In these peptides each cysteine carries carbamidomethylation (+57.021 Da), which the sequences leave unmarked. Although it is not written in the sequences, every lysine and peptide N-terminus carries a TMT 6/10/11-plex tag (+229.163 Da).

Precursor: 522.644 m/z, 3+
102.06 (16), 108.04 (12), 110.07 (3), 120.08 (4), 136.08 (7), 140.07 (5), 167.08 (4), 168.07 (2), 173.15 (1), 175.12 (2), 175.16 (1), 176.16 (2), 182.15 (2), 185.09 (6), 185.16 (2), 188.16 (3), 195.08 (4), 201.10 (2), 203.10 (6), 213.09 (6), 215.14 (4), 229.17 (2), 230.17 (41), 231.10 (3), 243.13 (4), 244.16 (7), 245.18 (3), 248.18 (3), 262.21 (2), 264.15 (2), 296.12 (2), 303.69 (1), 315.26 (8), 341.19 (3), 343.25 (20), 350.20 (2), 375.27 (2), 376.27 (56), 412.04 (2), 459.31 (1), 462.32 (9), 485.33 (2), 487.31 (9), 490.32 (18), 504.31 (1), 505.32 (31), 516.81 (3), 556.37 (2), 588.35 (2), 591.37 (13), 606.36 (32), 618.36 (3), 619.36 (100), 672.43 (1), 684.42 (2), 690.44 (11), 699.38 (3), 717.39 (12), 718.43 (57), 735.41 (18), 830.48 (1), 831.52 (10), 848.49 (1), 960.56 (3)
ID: LFEVIETEK (almost certain, 99%)
Chemical formula: C67[13C]8H122N12[15N]2O21
Intensity explained: 84%
Bonds covered: 8 of 8
Measured neutral mass: 1564.910 Da
Order not shown by the fragments: none
Assigned peaks:
102.06: imm. E
120.08: imm. F
203.10: internal ET-CO
213.09: internal ET-H2O
215.14: internal IE-CO
230.17: tag ion
231.10: internal ET
243.13: internal IE
244.16: y2-H2O²⁺
303.69: y3²⁺
315.26: a1
343.25: b1
376.27: y1
462.32: a2
487.31: y2-H2O
490.32: b2
505.32: y2
588.35: y3-H2O
591.37: a3
606.36: y3
619.36: b3
690.44: a4
717.39: y4-H2O
718.43: b4
735.41: y4
830.48: y5-H2O
831.52: b5
848.49: y5
960.56: b6

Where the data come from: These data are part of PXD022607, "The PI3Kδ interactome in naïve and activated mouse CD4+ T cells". This one is from Mus musculus. Conditions of this sample: material: CD4+ T cell blasts; extract: streptavidin affinity purification; mixed: p110δ-AviTag vs control pull-down, unstimulated vs TCR-stimulated. Enzyme: trypsin. Which instrument and fragmentation? Q Exactive Plus and HCD.